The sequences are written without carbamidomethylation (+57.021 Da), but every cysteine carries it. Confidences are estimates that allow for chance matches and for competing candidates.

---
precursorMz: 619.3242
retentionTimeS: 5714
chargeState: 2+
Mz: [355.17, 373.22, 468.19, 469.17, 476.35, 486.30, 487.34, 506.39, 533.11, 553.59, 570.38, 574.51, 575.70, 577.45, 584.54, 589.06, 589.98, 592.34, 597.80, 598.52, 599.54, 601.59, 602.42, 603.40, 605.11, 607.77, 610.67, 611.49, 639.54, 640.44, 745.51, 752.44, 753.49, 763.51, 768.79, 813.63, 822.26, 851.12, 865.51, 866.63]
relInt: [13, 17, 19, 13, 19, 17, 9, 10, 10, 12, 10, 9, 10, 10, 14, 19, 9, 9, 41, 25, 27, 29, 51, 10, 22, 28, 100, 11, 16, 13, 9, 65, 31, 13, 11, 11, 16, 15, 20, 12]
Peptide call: (+43.01)-NNTILYSIEK
ID confidence: 40%
Not ruled out: other (prob. 60%)
Matched peaks:
476.35: y4
639.54: y5
752.44: y6
865.51: y7
373.22: b3
486.30: b4
355.17: b3-H2O
468.19: b4-H2O
610.67: parent-H2O^2+
753.49: y6 iso1
866.63: y7 iso1

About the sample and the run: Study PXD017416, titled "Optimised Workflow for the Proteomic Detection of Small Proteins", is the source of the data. This sample is of Bacillus subtilis subsp. subtilis str. 168 origin. Recorded for this sample: strain: 168 trp+; material: cells; extract: Lys-C digest; method: LTQ Orbitrap Elite, CID. Frag. method: CID. Fragment m/z values are accurate only to about 0.5.